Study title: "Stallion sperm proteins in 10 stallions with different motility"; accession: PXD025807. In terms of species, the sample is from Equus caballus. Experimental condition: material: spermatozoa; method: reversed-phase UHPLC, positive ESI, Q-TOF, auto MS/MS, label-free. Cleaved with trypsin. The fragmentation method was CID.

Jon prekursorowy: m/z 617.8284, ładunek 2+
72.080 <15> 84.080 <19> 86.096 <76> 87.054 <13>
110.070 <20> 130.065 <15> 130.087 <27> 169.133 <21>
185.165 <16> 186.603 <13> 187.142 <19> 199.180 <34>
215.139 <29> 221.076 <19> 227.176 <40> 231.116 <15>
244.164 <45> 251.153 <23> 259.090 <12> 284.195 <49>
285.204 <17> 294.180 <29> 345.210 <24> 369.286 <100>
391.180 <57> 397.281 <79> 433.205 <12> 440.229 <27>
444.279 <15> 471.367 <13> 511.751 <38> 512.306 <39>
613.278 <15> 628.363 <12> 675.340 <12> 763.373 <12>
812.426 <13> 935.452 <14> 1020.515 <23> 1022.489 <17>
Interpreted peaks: y2+ +FK 294.180; y7+ 935.452; y8+ +S 1022.489; y8++ 511.751; b7+ 812.426; y1-NH3+ 130.087; a2+ 185.165; imm V 72.080; imm K-NH3 84.080; imm L/I 86.096; imm H 110.070
Best match: LVSHFVEEFK 90%
Modified residues: none | Elemental formula: C59H87N13O16 | Share of listed intensity explained: 26% | Bonds covered: 4 of 9 | Measured neutral mass: 1233.642 Da | Residues the ladder does not order: L1-V2, H4-E7, F9-K10